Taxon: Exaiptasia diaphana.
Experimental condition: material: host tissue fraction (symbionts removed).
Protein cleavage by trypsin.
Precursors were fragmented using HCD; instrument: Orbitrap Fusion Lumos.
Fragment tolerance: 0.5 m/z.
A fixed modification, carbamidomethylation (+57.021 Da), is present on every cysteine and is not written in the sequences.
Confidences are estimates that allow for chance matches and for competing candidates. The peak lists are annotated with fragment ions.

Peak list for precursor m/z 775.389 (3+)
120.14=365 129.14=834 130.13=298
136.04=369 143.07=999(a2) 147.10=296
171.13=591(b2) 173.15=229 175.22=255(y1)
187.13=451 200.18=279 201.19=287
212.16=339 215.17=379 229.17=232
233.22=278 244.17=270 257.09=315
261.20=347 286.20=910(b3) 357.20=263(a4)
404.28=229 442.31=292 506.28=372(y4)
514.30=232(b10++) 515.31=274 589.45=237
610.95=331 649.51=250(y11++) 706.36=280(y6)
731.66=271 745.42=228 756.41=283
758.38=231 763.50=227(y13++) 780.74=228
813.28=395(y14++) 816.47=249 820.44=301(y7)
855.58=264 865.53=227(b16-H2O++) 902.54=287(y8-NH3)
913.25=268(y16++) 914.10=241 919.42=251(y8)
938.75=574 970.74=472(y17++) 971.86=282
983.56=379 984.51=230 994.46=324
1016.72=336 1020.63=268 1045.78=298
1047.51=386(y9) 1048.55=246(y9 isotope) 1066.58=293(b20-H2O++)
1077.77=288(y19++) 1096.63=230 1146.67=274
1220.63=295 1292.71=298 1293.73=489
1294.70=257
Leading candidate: GLDVDSLVVEHIQVNEAPSM[Oxidation]R 99%
Modified residues: oxidation on M20
Matched intensity: 37%
Protein match: Large ribosomal subunit protein uL22 (A0A913XZB6)
Protein's organism: Exaiptasia diaphana